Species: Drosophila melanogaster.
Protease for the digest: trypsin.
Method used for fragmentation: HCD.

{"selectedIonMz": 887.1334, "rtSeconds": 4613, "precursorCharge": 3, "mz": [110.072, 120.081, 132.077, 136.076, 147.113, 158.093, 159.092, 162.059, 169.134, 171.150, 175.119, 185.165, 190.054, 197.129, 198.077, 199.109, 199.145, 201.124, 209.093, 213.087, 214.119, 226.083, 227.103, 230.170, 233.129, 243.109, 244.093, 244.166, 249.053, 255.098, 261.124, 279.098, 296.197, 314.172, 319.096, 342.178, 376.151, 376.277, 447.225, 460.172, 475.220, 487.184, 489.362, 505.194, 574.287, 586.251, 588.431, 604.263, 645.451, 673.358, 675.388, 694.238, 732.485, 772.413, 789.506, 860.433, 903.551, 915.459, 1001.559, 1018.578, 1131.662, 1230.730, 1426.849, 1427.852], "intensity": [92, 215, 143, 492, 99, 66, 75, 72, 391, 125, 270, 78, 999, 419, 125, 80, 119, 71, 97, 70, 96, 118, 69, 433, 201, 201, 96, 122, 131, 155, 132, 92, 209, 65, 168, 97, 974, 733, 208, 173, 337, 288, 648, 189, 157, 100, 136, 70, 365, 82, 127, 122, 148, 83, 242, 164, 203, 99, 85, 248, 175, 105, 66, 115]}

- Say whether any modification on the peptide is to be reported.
  Affirmative: acetylation on the N-terminus, oxidation on M1 and a TMT 6/10/11-plex tag on K22.

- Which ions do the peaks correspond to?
  - 376.277: y1
- 489.362: y2
- 588.431: y3
- 645.451: y4
- 732.485: y5
- 789.506: y6
- 903.551: y7
- 1018.578: y8
- 1131.662: y9
- 1230.730: y10
- 1426.849: y12
- 190.054: b1
- 319.096: b2
- 694.238: b5
- 1001.559: y8-NH3
- 255.098: b2-CH4SO
- 162.059: a1
- 296.197: internal-PVV
- 314.172: internal-DVV
- 342.178: internal-VNQ
- 376.151: internal-PYD
- 475.220: internal-PYDV
- 505.194: internal-EPYD
- 574.287: internal-PYDVV
- 673.358: internal-PYDVVV
- 136.076: immonium Y
- 230.170: tag ion
- 1427.852: y12 M+1

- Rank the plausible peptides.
  [Acetyl]-M[Oxidation]EPYDVVVNQPVVIDNGSGVIK[TMT6plex] - 99%

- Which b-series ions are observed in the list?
  b1, b2 and b5.

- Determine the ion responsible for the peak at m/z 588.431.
  The annotation at m/z 588.431 is y3, which stands for the last 3 residues (VIK), charge 1+.

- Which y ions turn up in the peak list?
  y1, y2, y3, y4, y5, y6, y7, y8, y9, y10 and y12.